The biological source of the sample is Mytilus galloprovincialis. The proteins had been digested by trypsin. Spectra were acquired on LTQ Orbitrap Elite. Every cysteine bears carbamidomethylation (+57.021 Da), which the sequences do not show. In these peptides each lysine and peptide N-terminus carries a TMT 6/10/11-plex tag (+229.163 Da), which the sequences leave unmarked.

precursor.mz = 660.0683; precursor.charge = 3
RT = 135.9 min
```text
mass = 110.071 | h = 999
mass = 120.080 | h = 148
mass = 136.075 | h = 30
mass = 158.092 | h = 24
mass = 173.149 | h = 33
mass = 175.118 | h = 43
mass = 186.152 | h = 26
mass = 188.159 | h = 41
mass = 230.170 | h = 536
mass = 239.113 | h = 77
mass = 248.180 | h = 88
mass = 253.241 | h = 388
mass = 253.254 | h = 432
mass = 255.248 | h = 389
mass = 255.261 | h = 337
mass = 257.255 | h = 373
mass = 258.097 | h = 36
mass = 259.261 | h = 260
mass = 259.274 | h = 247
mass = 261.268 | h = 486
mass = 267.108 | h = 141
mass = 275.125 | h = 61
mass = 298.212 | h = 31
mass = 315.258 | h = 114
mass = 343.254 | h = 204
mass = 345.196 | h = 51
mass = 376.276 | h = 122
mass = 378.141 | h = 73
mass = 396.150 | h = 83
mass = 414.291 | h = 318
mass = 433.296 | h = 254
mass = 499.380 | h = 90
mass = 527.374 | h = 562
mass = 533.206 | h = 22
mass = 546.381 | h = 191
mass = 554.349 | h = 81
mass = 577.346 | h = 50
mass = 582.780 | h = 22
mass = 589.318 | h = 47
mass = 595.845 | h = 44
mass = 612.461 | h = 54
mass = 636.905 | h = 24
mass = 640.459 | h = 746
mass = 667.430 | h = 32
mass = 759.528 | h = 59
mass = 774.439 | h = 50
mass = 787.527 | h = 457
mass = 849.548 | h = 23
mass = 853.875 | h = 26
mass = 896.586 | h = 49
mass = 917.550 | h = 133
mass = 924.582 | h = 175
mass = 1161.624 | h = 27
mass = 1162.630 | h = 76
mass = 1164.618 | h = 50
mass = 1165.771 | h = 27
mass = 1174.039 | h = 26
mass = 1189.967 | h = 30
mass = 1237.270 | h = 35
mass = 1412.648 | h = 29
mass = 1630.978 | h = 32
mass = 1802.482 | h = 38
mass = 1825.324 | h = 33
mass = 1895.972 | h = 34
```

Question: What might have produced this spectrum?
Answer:
1) IALLFHHEELLGK | 0.99

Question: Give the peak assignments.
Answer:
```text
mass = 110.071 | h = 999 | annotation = imm H
mass = 120.080 | h = 148 | annotation = imm F
mass = 136.075 | h = 30 | annotation = ?
mass = 158.092 | h = 24 | annotation = ?
mass = 173.149 | h = 33 | annotation = ?
mass = 175.118 | h = 43 | annotation = ?
mass = 186.152 | h = 26 | annotation = ?
mass = 188.159 | h = 41 | annotation = ?
mass = 230.170 | h = 536 | annotation = tag ion
mass = 239.113 | h = 77 | annotation = int HE-CO
mass = 248.180 | h = 88 | annotation = ?
mass = 253.241 | h = 388 | annotation = ?
mass = 253.254 | h = 432 | annotation = ?
mass = 255.248 | h = 389 | annotation = ?
mass = 255.261 | h = 337 | annotation = ?
mass = 257.255 | h = 373 | annotation = ?
mass = 258.097 | h = 36 | annotation = ?
mass = 259.261 | h = 260 | annotation = ?
mass = 259.274 | h = 247 | annotation = ?
mass = 261.268 | h = 486 | annotation = ?
mass = 267.108 | h = 141 | annotation = int HE
mass = 275.125 | h = 61 | annotation = int HH
mass = 298.212 | h = 31 | annotation = int ALL
mass = 315.258 | h = 114 | annotation = a1
mass = 343.254 | h = 204 | annotation = b1
mass = 345.196 | h = 51 | annotation = ?
mass = 376.276 | h = 122 | annotation = y1
mass = 378.141 | h = 73 | annotation = int HEE-H2O
mass = 396.150 | h = 83 | annotation = int HEE
mass = 414.291 | h = 318 | annotation = b2
mass = 433.296 | h = 254 | annotation = y2
mass = 499.380 | h = 90 | annotation = a3
mass = 527.374 | h = 562 | annotation = b3
mass = 533.206 | h = 22 | annotation = int HHEE
mass = 546.381 | h = 191 | annotation = y3
mass = 554.349 | h = 81 | annotation = ?
mass = 577.346 | h = 50 | annotation = ?
mass = 582.780 | h = 22 | annotation = ?
mass = 589.318 | h = 47 | annotation = ?
mass = 595.845 | h = 44 | annotation = b8++
mass = 612.461 | h = 54 | annotation = a4
mass = 636.905 | h = 24 | annotation = ?
mass = 640.459 | h = 746 | annotation = b4
mass = 667.430 | h = 32 | annotation = ?
mass = 759.528 | h = 59 | annotation = a5
mass = 774.439 | h = 50 | annotation = y11-NH3++
mass = 787.527 | h = 457 | annotation = b5
mass = 849.548 | h = 23 | annotation = ?
mass = 853.875 | h = 26 | annotation = ?
mass = 896.586 | h = 49 | annotation = a6
mass = 917.550 | h = 133 | annotation = y6
mass = 924.582 | h = 175 | annotation = b6
mass = 1161.624 | h = 27 | annotation = ?
mass = 1162.630 | h = 76 | annotation = ?
mass = 1164.618 | h = 50 | annotation = ?
mass = 1165.771 | h = 27 | annotation = ?
mass = 1174.039 | h = 26 | annotation = ?
mass = 1189.967 | h = 30 | annotation = ?
mass = 1237.270 | h = 35 | annotation = ?
mass = 1412.648 | h = 29 | annotation = ?
mass = 1630.978 | h = 32 | annotation = ?
mass = 1802.482 | h = 38 | annotation = ?
mass = 1825.324 | h = 33 | annotation = ?
mass = 1895.972 | h = 34 | annotation = ?
```

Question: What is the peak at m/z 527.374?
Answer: m/z: 527.374 | Ion: b3 | Description: the first 3 residues (IAL), charge 1+

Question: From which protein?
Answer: Aubergine (MGAL_10B073040, A0A8B6G8F3), residues 156 to 168 (other genes whose proteins hold it: 1).

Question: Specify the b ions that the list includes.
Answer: b1, b2, b3, b4, b5, b6 and b8.

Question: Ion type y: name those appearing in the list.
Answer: y1, y2, y3 and y6.